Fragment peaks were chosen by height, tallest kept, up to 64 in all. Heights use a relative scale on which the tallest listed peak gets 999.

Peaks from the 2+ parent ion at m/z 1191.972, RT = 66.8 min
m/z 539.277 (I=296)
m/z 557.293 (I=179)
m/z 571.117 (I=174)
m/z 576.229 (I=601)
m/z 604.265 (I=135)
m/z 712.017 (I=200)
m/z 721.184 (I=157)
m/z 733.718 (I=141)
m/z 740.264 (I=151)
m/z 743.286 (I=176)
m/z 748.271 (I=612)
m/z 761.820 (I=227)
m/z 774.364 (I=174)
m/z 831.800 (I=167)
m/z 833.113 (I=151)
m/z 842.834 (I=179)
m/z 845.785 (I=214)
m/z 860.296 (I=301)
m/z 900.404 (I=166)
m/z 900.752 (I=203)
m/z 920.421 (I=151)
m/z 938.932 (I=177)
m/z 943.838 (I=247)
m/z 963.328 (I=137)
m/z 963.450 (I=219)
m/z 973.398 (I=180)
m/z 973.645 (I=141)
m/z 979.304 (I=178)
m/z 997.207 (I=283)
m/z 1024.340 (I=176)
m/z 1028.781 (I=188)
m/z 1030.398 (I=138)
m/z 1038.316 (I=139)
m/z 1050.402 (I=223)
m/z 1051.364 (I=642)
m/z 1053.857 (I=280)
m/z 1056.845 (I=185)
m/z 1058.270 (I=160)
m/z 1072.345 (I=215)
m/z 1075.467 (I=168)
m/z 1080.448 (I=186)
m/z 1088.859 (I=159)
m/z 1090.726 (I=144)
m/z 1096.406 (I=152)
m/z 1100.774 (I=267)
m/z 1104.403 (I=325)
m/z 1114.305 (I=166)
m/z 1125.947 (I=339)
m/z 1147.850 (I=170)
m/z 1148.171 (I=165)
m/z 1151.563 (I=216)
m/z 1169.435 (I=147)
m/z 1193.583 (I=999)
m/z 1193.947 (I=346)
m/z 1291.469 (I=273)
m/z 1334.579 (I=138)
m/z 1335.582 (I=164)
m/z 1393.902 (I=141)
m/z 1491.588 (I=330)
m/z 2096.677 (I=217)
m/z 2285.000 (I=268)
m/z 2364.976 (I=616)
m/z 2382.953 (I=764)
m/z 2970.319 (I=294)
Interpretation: DNLTLW[+31.9898]TSENQGDEGDAGEGEN (uncertain)
Observed mass: 2381.929 Da
Peak assignments:
m/z 539.277 (I=296) b5-H2O
m/z 557.293 (I=179) b5
m/z 571.117 (I=174) ?
m/z 576.229 (I=601) y6
m/z 604.265 (I=135) ?
m/z 712.017 (I=200) ?
m/z 721.184 (I=157) ?
m/z 733.718 (I=141) ?
m/z 740.264 (I=151) ?
m/z 743.286 (I=176) ?
m/z 748.271 (I=612) y8
m/z 761.820 (I=227) ?
m/z 774.364 (I=174) ?
m/z 831.800 (I=167) ?
m/z 833.113 (I=151) ?
m/z 842.834 (I=179) ?
m/z 845.785 (I=214) ?
m/z 860.296 (I=301) y9-NH3
m/z 900.404 (I=166) ?
m/z 900.752 (I=203) ?
m/z 920.421 (I=151) ?
m/z 938.932 (I=177) ?
m/z 943.838 (I=247) ?
m/z 963.328 (I=137) ?
m/z 963.450 (I=219) b8
m/z 973.398 (I=180) ?
m/z 973.645 (I=141) ?
m/z 979.304 (I=178) ?
m/z 997.207 (I=283) ?
m/z 1024.340 (I=176) ?
m/z 1028.781 (I=188) ?
m/z 1030.398 (I=138) ?
m/z 1038.316 (I=139) ?
m/z 1050.402 (I=223) ?
m/z 1051.364 (I=642) ?
m/z 1053.857 (I=280) ?
m/z 1056.845 (I=185) ?
m/z 1058.270 (I=160) ?
m/z 1072.345 (I=215) ?
m/z 1075.467 (I=168) b9-NH3
m/z 1080.448 (I=186) ?
m/z 1088.859 (I=159) ?
m/z 1090.726 (I=144) ?
m/z 1096.406 (I=152) ?
m/z 1100.774 (I=267) ?
m/z 1104.403 (I=325) ?
m/z 1114.305 (I=166) ?
m/z 1125.947 (I=339) ?
m/z 1147.850 (I=170) ?
m/z 1148.171 (I=165) ?
m/z 1151.563 (I=216) ?
m/z 1169.435 (I=147) ?
m/z 1193.583 (I=999) ?
m/z 1193.947 (I=346) ?
m/z 1291.469 (I=273) y13
m/z 1334.579 (I=138) b11
m/z 1335.582 (I=164) b11 13C
m/z 1393.902 (I=141) ?
m/z 1491.588 (I=330) ?
m/z 2096.677 (I=217) ?
m/z 2285.000 (I=268) ?
m/z 2364.976 (I=616) ?
m/z 2382.953 (I=764) prec
m/z 2970.319 (I=294) ?

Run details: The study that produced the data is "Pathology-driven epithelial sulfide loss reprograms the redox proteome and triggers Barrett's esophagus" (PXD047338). Species: Homo sapiens. The protease used was trypsin. Acquisition was done on timsTOF Pro 2.